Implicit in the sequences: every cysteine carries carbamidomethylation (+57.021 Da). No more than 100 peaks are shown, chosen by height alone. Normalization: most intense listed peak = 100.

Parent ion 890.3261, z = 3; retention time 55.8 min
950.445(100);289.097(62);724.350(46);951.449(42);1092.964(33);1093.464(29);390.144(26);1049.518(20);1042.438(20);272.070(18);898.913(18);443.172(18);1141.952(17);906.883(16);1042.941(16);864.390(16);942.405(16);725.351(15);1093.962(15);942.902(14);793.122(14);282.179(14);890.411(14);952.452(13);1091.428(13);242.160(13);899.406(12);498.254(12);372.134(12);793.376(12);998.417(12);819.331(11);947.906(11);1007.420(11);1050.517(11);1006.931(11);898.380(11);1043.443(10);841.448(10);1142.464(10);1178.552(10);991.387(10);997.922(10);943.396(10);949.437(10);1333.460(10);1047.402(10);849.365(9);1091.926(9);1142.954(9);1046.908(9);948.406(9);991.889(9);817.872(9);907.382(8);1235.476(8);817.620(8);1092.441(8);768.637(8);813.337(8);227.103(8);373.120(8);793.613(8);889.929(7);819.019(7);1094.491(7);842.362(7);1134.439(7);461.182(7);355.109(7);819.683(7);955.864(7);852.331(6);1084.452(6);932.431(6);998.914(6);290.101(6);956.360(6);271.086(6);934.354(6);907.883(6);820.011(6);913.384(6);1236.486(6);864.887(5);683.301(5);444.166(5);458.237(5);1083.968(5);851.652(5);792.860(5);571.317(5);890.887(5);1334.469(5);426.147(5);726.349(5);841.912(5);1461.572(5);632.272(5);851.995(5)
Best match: CQTAEADS[+79.9663]ES[+79.9663]DHEVPEPESEMK[+4.0251] [0.99]
Modifications: phosphorylation on S8, phosphorylation on S10 and a SILAC label on K22; Calculated monoisotopic mass: 2667.9533 Da; Backbone bonds with an ion: 9 of 21; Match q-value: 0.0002; Organism: Homo sapiens; Measured neutral mass: 2667.956 Da; Order not fixed by the main ion series: C1-Q2, E5-H12, P15-E16, P17-E18, S19-E20, M21-K22
Assignments: 950.45 y8; 289.10 b2; 724.35 y6; 951.45 y8 isotope; 390.14 b3; 1049.52 y9; 272.07 b2-NH3; 443.17 b4-H2O; 1141.95 y20-H3PO4²⁺; 725.35 y6 isotope; 282.18 y2; 952.45 y8 2nd isotope; 1091.43 y19-H3PO4²⁺; 498.25 y4; 372.13 b3-H2O; 1050.52 y9 isotope; 1178.55 y10; 991.39 y17-H3PO4²⁺; 1091.93 y19-H3PO4²⁺ isotope; 991.89 y17-H3PO4²⁺ isotope; 227.10 int. PE; 373.12 b3-NH3; 461.18 b4; 955.86 y16-H3PO4²⁺; 932.43 y8-H2O; 290.10 b2 isotope; 956.36 y16-H3PO4²⁺ isotope; 271.09 b2-H2O; 726.35 y6 2nd isotope

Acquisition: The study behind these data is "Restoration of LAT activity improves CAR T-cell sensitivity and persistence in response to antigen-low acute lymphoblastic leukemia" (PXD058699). Sample: Homo sapiens. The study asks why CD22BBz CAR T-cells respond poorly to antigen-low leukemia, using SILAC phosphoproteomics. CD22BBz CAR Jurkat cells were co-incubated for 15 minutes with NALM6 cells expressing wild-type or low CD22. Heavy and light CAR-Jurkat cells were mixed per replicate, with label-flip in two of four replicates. Sample conditions: strain: Jurkat (CD22BBz CAR clone) co-incubated with NALM6; material: cells; time: 15 min co-incubation; extract: phosphopeptides (TiO2 and Fe-NTA enrichment); fraction: high pH fraction 6. The enzyme used for digestion was trypsin. Precursors were fragmented using HCD; instrument: Q Exactive HF-X.